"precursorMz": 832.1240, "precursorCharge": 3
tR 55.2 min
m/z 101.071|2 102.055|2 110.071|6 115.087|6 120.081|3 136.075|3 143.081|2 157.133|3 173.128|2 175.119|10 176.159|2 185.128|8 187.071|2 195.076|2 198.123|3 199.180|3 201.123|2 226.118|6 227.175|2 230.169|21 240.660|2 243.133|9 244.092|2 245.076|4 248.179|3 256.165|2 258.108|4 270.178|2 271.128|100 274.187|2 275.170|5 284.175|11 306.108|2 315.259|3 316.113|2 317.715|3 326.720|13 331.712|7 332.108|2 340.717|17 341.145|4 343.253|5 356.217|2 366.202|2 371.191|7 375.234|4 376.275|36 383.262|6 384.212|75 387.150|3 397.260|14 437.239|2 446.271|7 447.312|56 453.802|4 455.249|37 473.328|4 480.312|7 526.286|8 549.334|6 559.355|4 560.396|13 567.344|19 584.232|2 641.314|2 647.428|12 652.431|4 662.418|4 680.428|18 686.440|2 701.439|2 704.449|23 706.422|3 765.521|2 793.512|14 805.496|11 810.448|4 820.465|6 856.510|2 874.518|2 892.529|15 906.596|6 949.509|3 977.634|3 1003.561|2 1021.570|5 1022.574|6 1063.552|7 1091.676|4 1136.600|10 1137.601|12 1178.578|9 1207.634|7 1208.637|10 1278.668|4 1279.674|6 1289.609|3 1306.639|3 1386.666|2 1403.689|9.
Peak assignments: y1 +R (175.12) | y2 +V (274.19) | y3 +T (375.23) | y4 +A (446.27) | y5 +I (559.36) | y6 +F (706.42) | y7 +N (820.47) | y8 +E (949.51) | y9 +N (1063.55) | y10 +D (1178.58) | y11 +Q (1306.64) | y12 +P (1403.69) | b1 +[TMT6plex]-L (343.25) | b2 +H (480.31) | b2^2 (240.66) | b3 +S (567.34) | b3^2 (284.18) | b4 +I (680.43) | b4^2 (340.72) | b5 +I (793.51) | b5^2 (397.26) | b6 +L (906.60) | b6^2 (453.80) | b7 +A (977.63) | b8 +N (1091.68) | y11-17 (1289.61) | y12-17 (1386.67) | b3-18 (549.33) | b3-18^2 (275.17) | b4-18 (662.42) | b4-18^2 (331.71) | a1 (315.26) | a4 (652.43) | a5 (765.52) | internal PQD (341.15) | internal PQDNE (584.23) | imm Q (101.07) | imm E (102.06) | imm H (110.07) | imm F (120.08) | whole tag (230.17)
Plausible peptides: {"[TMT6plex]-LHSIILANPQDNENFIATVR": 0.99}
PTMs: a TMT 6/10/11-plex tag on the N-terminus
Monoisotopic mass: 2493.3543 Da
Intensity explained: 31%
Cleavages seen: 19 of 19
Taxon: Homo sapiens

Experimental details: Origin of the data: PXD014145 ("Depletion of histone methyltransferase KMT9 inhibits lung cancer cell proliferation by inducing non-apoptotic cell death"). Species of origin: Homo sapiens. The study asks what the histone methyltransferase KMT9 does in lung cancer cells. A549 lung adenocarcinoma cells were transfected with control siRNA or siRNA against KMT9alpha (4 replicates each), and proteomes were compared by TMT multiplexing alongside RNA-Seq and functional assays. Experimental condition: strain: A549; material: cells; time: 3 days after transfection; medium: DMEM with 10% fetal calf serum; mixed conditions: siControl and siKMT9alpha knock-down, 4 replicates each. Digest: trypsin. Fragment spectra were generated by HCD and measured on Q Exactive.